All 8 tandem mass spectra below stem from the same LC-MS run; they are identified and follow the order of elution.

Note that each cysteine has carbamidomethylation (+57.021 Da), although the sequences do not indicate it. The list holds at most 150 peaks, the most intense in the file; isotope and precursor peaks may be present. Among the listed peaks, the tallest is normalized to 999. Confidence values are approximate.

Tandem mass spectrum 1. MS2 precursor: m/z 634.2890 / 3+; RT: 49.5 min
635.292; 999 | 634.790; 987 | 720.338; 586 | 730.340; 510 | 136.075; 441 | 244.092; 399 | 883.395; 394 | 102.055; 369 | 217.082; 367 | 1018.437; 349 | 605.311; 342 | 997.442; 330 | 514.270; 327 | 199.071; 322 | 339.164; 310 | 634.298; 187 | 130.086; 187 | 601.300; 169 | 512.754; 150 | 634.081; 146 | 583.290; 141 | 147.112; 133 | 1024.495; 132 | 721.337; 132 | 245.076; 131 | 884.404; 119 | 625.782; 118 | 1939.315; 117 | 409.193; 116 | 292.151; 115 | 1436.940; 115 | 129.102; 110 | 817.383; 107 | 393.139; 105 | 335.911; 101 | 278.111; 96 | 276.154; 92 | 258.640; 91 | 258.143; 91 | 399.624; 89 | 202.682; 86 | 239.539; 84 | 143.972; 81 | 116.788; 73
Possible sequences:
1) RQTQSESSNYDSELEK: very strong
From protein: Transcriptional regulator ATRX (ATRX, P46100)
Neutral mass: 1899.845 Da
Stretches of unproven order: R1-Q4, S12-L14
Assigned peaks: y1 147.112; y2 276.154; y5 605.311; y6 720.338; y7 883.395; y8 997.442; b4 514.270; b5 601.300; b6 730.340; b7 817.383; b7++ 409.193; b9 1018.437; y1-H2O 129.102; y1-NH3 130.086; y2-H2O 258.143; b5-H2O 583.290; b5-H2O++ 292.151; int SE-H2O 199.071; int SE 217.082; int NY 278.111; int NYD 393.139; imm. E 102.055; imm. Y 136.075; y6 isotope 721.337; y7 isotope 884.404

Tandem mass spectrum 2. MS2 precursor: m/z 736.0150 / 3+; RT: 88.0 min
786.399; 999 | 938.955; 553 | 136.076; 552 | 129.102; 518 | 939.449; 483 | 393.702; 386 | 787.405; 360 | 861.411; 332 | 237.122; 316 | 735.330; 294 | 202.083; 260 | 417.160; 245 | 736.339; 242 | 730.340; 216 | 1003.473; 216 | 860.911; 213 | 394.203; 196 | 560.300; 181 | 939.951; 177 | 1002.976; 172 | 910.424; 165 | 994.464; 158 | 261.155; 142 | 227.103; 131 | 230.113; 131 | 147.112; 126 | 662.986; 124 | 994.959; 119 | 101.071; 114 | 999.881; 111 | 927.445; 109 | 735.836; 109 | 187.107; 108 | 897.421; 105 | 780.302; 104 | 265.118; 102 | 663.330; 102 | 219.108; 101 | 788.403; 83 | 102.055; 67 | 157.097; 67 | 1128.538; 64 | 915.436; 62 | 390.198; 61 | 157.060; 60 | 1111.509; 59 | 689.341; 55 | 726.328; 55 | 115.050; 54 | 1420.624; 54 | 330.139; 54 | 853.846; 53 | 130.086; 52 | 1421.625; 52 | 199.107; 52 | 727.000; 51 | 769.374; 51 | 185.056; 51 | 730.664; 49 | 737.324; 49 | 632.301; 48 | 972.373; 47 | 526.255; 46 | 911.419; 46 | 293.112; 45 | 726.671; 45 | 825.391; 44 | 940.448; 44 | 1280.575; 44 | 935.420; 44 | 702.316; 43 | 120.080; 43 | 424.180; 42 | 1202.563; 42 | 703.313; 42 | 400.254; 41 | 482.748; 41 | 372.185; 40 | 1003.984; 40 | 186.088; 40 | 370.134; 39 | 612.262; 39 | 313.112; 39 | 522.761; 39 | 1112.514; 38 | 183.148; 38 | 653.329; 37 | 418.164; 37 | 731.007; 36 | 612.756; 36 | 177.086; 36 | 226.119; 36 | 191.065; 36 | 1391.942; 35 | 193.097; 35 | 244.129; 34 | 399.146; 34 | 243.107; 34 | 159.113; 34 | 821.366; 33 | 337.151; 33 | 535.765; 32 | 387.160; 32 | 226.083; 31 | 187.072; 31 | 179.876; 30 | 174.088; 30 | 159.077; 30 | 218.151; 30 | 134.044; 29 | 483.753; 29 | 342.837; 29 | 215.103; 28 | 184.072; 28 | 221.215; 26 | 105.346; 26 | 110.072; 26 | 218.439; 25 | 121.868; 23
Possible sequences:
1) SNQGVARVDSGGYEPEGLENK: very strong
From protein: EMILIN-1 (EMILIN1, Q9Y6C2)
Neutral mass: 2205.023 Da
Stretches of unproven order: S1-N2, R7-D9, S10-G12, G17-L18
Assigned peaks: y1 147.112; y2 261.155; y3 390.198; y5 560.300; y6 689.341; y7 786.399; y7++ 393.702; y8 915.436; y15++ 825.391; y16++ 860.911; y18++ 938.955; y19++ 1002.976; b2 202.083; b3 330.139; b4 387.160; b9 927.445; b12 1128.538; b14 1420.624; y1-H2O 129.102; y1-NH3 130.086; y2-NH3 244.129; y3-H2O 372.185; y7-NH3 769.374; y8-H2O 897.421; y19-NH3++ 994.464; b2-H2O 184.072; b2-NH3 185.056; b3-NH3 313.112; b4-NH3 370.134; b9-NH3 910.424; b12-NH3 1111.509; b14-NH3++ 702.316; a2 174.088; precursor-NH3+++ 730.340; int GG 115.050; int GV 157.097; int EG-CO 159.077; int QG 186.088; int EG 187.072; int VD-CO 187.107; int EP-CO 199.107; int VD 215.103; int EP 227.103; int NQ 243.107; int YE-CO 265.118; int YE 293.112; imm. Q 101.071; imm. E 102.055; imm. Y 136.076; y7++ isotope 394.203; y7 isotope 787.405; y7 2nd isotope 788.403; y16++ isotope 861.411; b9-NH3 isotope 911.419; y18++ isotope 939.449; y18++ 2nd isotope 939.951; y18++ 3rd isotope 940.448; y19-NH3++ isotope 994.959; y19++ isotope 1003.473; b12-NH3 isotope 1112.514; b14 isotope 1421.625

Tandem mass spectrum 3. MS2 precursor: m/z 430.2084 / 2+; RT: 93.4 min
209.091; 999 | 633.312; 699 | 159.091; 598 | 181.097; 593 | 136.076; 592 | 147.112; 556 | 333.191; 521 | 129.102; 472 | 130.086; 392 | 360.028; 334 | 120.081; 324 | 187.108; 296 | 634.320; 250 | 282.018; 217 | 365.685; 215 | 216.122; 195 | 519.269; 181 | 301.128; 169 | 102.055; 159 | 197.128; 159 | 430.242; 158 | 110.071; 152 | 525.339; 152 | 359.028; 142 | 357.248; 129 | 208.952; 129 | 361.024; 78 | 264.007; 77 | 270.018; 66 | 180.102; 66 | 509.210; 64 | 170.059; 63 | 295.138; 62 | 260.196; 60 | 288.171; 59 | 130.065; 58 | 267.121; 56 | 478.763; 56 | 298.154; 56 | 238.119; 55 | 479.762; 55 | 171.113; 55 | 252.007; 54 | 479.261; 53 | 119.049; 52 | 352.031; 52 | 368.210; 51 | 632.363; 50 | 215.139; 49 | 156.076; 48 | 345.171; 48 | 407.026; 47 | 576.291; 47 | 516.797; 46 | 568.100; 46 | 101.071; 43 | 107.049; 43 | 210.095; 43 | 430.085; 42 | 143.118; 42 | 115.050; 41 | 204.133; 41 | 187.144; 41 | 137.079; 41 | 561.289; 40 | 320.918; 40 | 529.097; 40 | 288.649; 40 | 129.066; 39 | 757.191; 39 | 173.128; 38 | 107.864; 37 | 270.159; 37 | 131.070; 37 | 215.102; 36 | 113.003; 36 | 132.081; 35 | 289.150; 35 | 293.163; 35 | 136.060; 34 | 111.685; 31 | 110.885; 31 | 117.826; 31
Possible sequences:
1) EPGGWWK: very strong
From protein: 1-phosphatidylinositol 4,5-bisphosphate phosphodiesterase gamma-2 (PLCG2, P16885)
Neutral mass: 858.402 Da
Stretches of unproven order: none
Assigned peaks: y1 147.112; y2 333.191; y3 519.269; y4 576.291; y4++ 288.649; y5 633.312; y6++ 365.685; y1-H2O 129.102; y1-NH3 130.086; b2-H2O 209.091; b5-H2O 509.210; a1 102.055; int GG 115.050; int GGW 301.128; imm. W 159.091; b2-H2O isotope 210.095; y5 isotope 634.320

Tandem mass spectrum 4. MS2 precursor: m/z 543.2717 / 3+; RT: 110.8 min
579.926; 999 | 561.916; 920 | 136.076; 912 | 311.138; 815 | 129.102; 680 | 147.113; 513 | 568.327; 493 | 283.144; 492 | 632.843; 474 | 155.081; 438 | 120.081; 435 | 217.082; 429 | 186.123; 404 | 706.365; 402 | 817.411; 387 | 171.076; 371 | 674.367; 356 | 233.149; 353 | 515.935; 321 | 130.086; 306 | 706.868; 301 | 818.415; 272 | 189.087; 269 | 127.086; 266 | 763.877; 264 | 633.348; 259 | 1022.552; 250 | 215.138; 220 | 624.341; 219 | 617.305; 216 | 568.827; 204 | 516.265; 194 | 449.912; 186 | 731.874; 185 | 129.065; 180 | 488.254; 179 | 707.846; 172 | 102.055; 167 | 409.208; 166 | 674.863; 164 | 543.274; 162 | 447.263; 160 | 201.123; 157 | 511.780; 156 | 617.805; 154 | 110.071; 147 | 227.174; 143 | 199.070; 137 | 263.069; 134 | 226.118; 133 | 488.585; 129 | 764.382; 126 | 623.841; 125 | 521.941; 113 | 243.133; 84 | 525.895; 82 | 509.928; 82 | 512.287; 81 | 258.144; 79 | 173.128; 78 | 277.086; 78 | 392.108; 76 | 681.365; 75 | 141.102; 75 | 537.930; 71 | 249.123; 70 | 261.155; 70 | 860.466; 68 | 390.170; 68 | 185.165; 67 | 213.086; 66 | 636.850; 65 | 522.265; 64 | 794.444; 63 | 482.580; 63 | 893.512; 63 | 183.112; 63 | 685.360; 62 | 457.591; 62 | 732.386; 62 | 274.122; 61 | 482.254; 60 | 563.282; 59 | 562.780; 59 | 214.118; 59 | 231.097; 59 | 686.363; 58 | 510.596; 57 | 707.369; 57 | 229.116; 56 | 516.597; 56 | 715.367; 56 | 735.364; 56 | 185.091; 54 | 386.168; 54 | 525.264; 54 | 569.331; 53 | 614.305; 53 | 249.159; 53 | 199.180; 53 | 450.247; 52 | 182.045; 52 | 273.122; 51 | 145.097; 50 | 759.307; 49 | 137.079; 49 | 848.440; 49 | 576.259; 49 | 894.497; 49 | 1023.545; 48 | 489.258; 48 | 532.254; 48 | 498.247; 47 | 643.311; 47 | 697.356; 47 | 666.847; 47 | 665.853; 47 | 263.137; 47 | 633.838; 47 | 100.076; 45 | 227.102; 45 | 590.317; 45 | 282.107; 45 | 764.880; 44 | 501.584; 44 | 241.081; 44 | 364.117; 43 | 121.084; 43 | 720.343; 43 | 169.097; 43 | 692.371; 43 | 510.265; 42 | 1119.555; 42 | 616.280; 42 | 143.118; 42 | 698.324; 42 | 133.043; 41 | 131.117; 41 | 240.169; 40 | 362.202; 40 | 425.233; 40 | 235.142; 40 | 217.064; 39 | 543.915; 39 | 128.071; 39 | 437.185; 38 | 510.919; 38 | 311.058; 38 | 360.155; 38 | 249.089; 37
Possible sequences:
1) TDM[Oxidation]ELEVLRYTNK: very strong
From protein: Xaa-Pro dipeptidase (PEPD, P12955)
Neutral mass: 1626.793 Da
Stretches of unproven order: none
Assigned peaks: y1 147.113; y2 261.155; y3 362.202; y4 525.264; y4++ 263.137; y5 681.365; y6 794.444; y7 893.512; y7++ 447.263; y8 1022.552; y8++ 511.780; y9++ 568.327; y10++ 632.843; y11++ 706.365; y12++ 763.877; b2 217.082; b3 364.117; y1-H2O 129.102; y1-NH3 130.086; y10-H2O++ 623.841; y10-NH3++ 624.341; y11-CH4SO++ 674.367; y11-H2O++ 697.356; y12-CH4SO++ 731.874; b2-H2O 199.070; a2 189.087; precursor-CH4SO+++ 521.941; int M[Oxidation]EL 390.170; int DM[Oxidation]E 392.108; imm. E 102.055; imm. Y 136.076; imm. Y isotope 137.079; y8++ isotope 512.287; y9++ isotope 568.827; y9++ 2nd isotope 569.331; y10++ isotope 633.348; y11-CH4SO++ isotope 674.863; y11++ isotope 706.868; y11++ 2nd isotope 707.369; y12++ isotope 764.382; y12++ 2nd isotope 764.880

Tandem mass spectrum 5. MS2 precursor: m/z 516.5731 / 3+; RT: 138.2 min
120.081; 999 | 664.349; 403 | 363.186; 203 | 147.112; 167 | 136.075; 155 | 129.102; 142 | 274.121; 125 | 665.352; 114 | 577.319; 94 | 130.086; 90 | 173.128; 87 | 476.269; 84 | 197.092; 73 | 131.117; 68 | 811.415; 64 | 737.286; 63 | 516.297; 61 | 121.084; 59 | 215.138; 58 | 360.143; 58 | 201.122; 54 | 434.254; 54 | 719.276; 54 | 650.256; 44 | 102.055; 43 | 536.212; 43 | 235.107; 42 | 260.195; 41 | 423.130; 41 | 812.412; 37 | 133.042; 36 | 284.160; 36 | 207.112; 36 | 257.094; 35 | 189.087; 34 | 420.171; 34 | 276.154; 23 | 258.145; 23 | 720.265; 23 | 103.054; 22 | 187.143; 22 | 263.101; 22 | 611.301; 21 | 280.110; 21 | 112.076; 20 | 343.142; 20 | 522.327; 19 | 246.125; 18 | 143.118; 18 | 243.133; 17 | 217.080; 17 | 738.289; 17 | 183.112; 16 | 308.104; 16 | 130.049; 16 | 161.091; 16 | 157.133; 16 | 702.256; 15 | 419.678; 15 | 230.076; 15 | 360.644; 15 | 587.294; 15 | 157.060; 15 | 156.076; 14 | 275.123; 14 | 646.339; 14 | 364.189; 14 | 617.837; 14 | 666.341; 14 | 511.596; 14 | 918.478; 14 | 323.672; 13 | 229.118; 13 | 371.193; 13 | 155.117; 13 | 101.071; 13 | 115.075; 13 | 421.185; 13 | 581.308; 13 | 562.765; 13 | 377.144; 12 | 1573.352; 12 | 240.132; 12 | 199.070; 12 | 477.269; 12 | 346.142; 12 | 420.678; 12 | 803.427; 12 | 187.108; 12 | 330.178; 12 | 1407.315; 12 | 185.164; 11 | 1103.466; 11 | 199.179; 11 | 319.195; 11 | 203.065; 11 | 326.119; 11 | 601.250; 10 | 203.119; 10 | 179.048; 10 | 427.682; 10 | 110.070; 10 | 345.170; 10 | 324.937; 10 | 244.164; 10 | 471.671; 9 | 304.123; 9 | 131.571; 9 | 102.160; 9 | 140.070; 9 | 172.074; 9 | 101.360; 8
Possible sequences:
1) LCFDNSFSTISEK: very strong
From protein: Transmembrane emp24 domain-containing protein 1 (TMED1, Q13445)
Neutral mass: 1546.697 Da
Stretches of unproven order: L1-C2
Assigned peaks: y1 147.112; y2 276.154; y3 363.186; y4 476.269; y5 577.319; y6 664.349; y7 811.415; b2 274.121; b3 421.185; b4 536.212; b5 650.256; b6 737.286; y1-H2O 129.102; y1-NH3 130.086; y2-H2O 258.145; y3-H2O 345.170; y6-H2O 646.339; y6-H2O++ 323.672; b6-H2O 719.276; b6-NH3 720.265; a2 246.125; int ST-CO 161.091; int IS-CO 173.128; int IS-H2O 183.112; int TI-CO 187.143; int ST 189.087; int SE-H2O 199.070; int IS 201.122; int SF-CO 207.112; int TI 215.138; int SE 217.080; int DN 230.076; int SF 235.107; int FD 263.101; int CF-CO 280.110; int CF 308.104; int FDN 377.144; int CFD 423.130; imm. E 102.055; imm. F 120.081; imm. C(cam) 133.042; imm. F isotope 121.084; b2 isotope 275.123; y3 isotope 364.189; y4 isotope 477.269; y6 isotope 665.352; b6 isotope 738.289; y7 isotope 812.412

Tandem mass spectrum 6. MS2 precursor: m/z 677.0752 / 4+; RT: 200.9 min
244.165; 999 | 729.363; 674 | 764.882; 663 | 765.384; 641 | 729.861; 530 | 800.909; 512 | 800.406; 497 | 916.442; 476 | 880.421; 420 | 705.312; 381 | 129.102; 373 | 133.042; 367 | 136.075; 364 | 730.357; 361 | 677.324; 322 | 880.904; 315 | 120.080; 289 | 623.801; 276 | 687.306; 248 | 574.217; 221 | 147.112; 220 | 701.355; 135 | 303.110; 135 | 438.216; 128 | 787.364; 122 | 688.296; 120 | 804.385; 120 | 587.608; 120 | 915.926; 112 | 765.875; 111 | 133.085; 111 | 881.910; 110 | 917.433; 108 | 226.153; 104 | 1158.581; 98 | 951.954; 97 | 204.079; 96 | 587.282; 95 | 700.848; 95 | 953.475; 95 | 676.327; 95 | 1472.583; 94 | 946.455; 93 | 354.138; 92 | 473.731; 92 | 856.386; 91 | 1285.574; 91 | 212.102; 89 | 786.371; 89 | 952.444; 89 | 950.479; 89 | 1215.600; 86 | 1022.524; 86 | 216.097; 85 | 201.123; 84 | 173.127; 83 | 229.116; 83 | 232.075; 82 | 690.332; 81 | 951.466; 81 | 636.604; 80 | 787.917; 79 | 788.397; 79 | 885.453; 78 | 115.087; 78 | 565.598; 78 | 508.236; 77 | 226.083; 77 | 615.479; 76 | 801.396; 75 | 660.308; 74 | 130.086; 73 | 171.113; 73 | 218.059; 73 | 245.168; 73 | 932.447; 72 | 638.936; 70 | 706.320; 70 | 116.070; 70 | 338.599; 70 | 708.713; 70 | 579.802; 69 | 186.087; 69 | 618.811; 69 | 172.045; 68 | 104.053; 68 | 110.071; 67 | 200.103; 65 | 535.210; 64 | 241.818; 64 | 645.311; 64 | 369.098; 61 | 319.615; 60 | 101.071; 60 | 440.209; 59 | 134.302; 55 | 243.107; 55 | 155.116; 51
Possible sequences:
1) EGGQYGLVAACAAGGQGHAMIVEAYPK: very strong
From protein: Trifunctional enzyme subunit beta, mitochondrial (HADHB, P55084)
Neutral mass: 2704.272 Da
Stretches of unproven order: E1-Y5, G6-L7, G15-Q16, H18-A19, M20-Y25
Assigned peaks: y1 147.112; y2 244.165; y8 950.479; y10 1158.581; y10++ 579.802; y11 1215.600; y13++ 700.848; y14++ 729.363; y15++ 764.882; y16++ 800.406; y17++ 880.421; y17+++ 587.282; y18++ 915.926; y19++ 951.466; b5 535.210; b7 705.312; b8 804.385; b10 946.455; y1-H2O 129.102; y1-NH3 130.086; y2-H2O 226.153; b3-H2O 226.083; b4-H2O 354.138; b6-H2O 574.217; b7-H2O 687.306; b7-NH3 688.296; b8-H2O 786.371; b8-NH3 787.364; a3 216.097; a7 677.324; int GL 171.113; int GQ 186.087; int AAG 200.103; int VE-CO 201.123; int AC-CO 204.079; int VE 229.116; int AC 232.075; int GGQ 243.107; int AAC 303.110; imm. Q 101.071; imm. M 104.053; imm. H 110.071; imm. C(cam) 133.042; imm. Y 136.075; y2 isotope 245.168; y13++ isotope 701.355; b7 isotope 706.320; y14++ isotope 729.861; y14++ 2nd isotope 730.357; y15++ isotope 765.384; y16++ isotope 800.909

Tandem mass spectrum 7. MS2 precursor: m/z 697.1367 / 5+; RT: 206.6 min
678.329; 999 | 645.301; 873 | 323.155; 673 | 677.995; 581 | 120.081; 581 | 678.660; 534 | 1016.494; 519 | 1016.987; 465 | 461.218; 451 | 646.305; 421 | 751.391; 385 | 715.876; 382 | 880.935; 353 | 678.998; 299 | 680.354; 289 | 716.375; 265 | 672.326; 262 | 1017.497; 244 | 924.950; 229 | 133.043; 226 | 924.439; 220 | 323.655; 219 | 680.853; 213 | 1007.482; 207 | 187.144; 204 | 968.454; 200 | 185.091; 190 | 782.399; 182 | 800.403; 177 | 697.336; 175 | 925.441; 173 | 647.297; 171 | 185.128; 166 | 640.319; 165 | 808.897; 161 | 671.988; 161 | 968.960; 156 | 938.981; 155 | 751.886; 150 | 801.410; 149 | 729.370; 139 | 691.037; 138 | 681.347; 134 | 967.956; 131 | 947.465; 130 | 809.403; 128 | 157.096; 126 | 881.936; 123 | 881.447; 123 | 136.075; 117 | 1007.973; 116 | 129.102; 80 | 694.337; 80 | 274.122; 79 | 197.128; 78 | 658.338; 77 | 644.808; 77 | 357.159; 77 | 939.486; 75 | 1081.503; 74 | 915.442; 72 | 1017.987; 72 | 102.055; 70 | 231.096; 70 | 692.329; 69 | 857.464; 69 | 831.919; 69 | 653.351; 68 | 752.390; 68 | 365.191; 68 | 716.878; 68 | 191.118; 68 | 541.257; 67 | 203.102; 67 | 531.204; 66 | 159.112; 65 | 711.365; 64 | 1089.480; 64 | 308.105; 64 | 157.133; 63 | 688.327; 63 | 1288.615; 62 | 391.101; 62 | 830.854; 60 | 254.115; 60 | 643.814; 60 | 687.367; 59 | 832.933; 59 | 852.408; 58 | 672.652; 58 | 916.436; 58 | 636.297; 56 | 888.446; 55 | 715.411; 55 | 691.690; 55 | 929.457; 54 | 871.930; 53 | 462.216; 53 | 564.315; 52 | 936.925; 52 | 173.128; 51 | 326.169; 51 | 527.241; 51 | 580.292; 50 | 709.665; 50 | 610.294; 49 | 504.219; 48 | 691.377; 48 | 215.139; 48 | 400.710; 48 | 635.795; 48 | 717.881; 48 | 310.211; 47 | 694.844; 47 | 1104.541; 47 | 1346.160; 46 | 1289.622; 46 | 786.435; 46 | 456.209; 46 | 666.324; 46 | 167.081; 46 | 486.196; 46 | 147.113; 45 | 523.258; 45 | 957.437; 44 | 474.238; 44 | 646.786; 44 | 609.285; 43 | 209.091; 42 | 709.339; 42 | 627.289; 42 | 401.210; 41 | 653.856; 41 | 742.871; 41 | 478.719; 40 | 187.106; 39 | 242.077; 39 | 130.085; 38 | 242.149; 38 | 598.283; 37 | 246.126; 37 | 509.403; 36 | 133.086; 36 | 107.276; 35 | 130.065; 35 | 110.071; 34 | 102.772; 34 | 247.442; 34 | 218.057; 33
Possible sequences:
1) LASGETVAAFCLTEPSSGSDAASIRTSAVPSPCGK: very strong
From protein: Very long-chain specific acyl-CoA dehydrogenase, mitochondrial (ACADVL, P49748)
Neutral mass: 3480.647 Da
Stretches of unproven order: L1-A2, S3-V7, C11-E14, S23-I24, R25-V29, P30-S31, P32-G34
Assigned peaks: y1 147.113; y4 461.218; y6 645.301; y6++ 323.155; y11++ 580.292; y13++ 680.354; y14++ 715.876; y15++ 751.391; y16++ 808.897; y17++ 852.408; y18++ 880.935; y19++ 924.439; y20++ 967.956; y21++ 1016.494; y21+++ 677.995; b2 185.128; b7 658.338; b8 729.370; b9 800.403; b10 947.465; y1-H2O 129.102; y1-NH3 130.085; y2-NH3 187.106; y6-H2O 627.289; y15-NH3++ 742.871; y18-H2O++ 871.930; y19-H2O++ 915.442; y21-H2O++ 1007.482; b6-H2O 541.257; b7-H2O 640.319; b8-H2O 711.365; b9-H2O 782.399; b10-H2O 929.457; b11-H2O 1089.480; a2 157.133; int PS-CO 157.096; int PS-H2O 167.081; int PS 185.091; int LT-CO 187.144; int VP 197.128; int ET-CO 203.102; int LT 215.139; int CG 218.057; int ET 231.096; int VAA 242.149; int CL-CO 246.126; int CL 274.122; int FC 308.105; int PSSGSD 531.204; imm. E 102.055; imm. F 120.081; imm. C(cam) 133.043; y6++ isotope 323.655; y6 isotope 646.305; y21+++ isotope 678.329; y21+++ 2nd isotope 678.660; y21+++ 3rd isotope 678.998; y13++ isotope 680.853; y14++ isotope 716.375; y14++ 2nd isotope 716.878; y15++ isotope 751.886; y15++ 2nd isotope 752.390; b9 isotope 801.410; y16++ isotope 809.403; y20++ isotope 968.454; y20++ 2nd isotope 968.960; y21++ isotope 1016.987; y21++ 2nd isotope 1017.497

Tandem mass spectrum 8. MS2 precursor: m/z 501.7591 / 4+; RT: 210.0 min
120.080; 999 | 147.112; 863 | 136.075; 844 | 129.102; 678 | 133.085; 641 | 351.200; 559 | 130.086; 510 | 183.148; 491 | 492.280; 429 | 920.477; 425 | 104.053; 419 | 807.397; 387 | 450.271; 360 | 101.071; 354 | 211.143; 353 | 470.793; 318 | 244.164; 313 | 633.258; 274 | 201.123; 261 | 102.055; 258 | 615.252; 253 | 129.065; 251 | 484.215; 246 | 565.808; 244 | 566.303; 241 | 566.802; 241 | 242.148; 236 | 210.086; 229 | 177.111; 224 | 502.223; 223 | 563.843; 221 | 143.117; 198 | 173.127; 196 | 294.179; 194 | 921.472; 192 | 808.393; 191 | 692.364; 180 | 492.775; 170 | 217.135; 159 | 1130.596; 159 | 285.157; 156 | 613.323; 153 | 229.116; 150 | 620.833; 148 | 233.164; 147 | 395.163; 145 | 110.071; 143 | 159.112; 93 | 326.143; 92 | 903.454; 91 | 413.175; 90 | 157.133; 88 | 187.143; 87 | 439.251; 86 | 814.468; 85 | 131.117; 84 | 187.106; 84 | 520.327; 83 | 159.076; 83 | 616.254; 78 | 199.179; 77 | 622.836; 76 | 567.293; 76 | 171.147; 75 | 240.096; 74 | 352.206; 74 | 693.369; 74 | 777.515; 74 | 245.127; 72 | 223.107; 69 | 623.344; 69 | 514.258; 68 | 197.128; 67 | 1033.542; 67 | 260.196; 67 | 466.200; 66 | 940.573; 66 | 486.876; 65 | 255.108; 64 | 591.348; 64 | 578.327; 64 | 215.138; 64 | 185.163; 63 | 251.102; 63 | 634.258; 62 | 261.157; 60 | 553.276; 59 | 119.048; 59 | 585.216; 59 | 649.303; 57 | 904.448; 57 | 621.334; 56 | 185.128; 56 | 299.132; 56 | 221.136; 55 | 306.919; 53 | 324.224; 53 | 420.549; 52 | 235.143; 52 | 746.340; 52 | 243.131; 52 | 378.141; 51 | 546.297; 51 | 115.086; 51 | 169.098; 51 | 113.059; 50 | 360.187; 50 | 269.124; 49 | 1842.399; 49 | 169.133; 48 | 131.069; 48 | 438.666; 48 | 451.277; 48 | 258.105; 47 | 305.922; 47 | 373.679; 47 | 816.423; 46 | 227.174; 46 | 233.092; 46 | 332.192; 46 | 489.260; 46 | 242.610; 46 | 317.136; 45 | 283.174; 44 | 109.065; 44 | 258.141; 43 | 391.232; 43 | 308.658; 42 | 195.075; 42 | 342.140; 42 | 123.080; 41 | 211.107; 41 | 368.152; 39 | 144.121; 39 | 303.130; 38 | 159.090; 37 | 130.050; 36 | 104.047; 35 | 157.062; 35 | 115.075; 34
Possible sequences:
1) AGGSASAMLQPLLDNQVGFK: very strong
From protein: Proteasome subunit beta type-1 (PSMB1, P20618)
Neutral mass: 2003.007 Da
Stretches of unproven order: A1-G2, G3-M8
Assigned peaks: y1 147.112; y2 294.179; y3 351.200; y4 450.271; y5 578.327; y6 692.364; y7 807.397; y8 920.477; y9 1033.542; y10 1130.596; y10++ 565.808; b2 129.065; b8 633.258; b9 746.340; y1-H2O 129.102; y1-NH3 130.086; y8-NH3 903.454; y11-H2O++ 620.833; b4-H2O 255.108; b5-H2O 326.143; b6-H2O 413.175; b7-H2O 484.215; b8-H2O 615.252; a2 101.071; int SA 159.076; int PL-CO 183.148; int LL-CO 199.179; int LD-CO 201.123; int PL 211.143; int LL 227.174; int LD 229.116; int LQ 242.148; int GSAS 303.130; int PLL 324.224; int PLLD 439.251; imm. M 104.053; imm. F 120.080; y3 isotope 352.206; y4 isotope 451.277; b8-H2O isotope 616.254; y11-H2O++ isotope 621.334; b8 isotope 634.258; y6 isotope 693.369; y7 isotope 808.393; y8 isotope 921.472

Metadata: The sample analysed here came from Homo sapiens. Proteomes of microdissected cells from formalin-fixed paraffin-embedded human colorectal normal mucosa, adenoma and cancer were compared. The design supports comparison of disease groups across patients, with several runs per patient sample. Sample conditions: material: colorectal tissue, microdissected cells (FFPE); clinical group: normal mucosa. Digestion was done with trypsin. Tandem mass spectra were obtained by HCD.